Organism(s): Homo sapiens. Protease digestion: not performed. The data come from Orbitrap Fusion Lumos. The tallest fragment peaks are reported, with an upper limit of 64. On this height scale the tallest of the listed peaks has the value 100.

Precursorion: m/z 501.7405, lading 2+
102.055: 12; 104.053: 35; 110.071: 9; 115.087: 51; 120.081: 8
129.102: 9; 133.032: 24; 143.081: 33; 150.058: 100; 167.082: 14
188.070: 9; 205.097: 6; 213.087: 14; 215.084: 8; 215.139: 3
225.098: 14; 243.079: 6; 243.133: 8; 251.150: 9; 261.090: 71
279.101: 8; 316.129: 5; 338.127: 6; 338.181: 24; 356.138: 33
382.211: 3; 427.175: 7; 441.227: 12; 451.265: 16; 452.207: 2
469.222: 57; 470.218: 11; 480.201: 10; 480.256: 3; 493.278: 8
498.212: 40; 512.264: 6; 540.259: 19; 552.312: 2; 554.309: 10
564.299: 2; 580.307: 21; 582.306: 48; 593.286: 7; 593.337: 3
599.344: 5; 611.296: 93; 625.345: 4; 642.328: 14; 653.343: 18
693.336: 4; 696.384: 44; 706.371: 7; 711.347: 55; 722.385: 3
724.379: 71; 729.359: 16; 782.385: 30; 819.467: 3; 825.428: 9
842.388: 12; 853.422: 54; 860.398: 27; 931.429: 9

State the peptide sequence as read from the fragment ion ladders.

For the precursor at m/z 501.7405 in charge state 2+, the neutral mass is 1001.466 Da.

y series, reading in from the C-terminus, initial value water plus a proton (19.018):
y1 150.058: +131.040 = M
y2 279.101: +129.043 = E
y 642.328: +363.227 = residues left unassigned
y 729.359: +87.031 = S
y 860.398: +131.039 = M
y 931.429: +71.031 = A
Gap from the last y ion to MH+: 71.04 = A

We read the b series from the N-terminus, starting from a proton (1.007):
b2 143.081: +142.074 = perhaps A + A
b 498.212: +355.131 = residues left unassigned
b 611.296: +113.084 = L/I
b 724.379: +113.083 = L/I
b 853.422: +129.043 = E
Subtract the last b ion from the whole peptide (MH+, less water): 131.04 = M

b 498.212 plus y 642.328 differs from the neutral mass plus two protons by 137.06 = H

Match = AAMSHLLEM, mass (calc.) = 1001.467 Da. Telling L from I takes more than these masses.

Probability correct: 99%
Peak labels: 102.06 -> imm. E, 104.05 -> imm. M, 110.07 -> imm. H, 115.09 -> a2, 143.08 -> b2, 150.06 -> y1, 215.14 -> int LE-CO, 225.10 -> int SH, 243.13 -> int LE, 251.15 -> int HL, 261.09 -> y2-H2O, 279.10 -> y2, 338.13 -> int MSH-H2O, 338.18 -> int SHL, 356.14 -> int MSH, 427.18 -> int AMSH, 451.27 -> int SHLL, 469.22 -> int MSHL, 470.22 -> a5, 480.20 -> b5-H2O, 493.28 -> int HLLE, 498.21 -> b5, 593.29 -> b6-H2O, 611.30 -> b6, 642.33 -> y5, 696.38 -> a7, 706.37 -> b7-H2O, 711.35 -> y6-H2O, 724.38 -> b7, 729.36 -> y6, 825.43 -> a8, 842.39 -> y7-H2O, 853.42 -> b8, 860.40 -> y7, 931.43 -> y8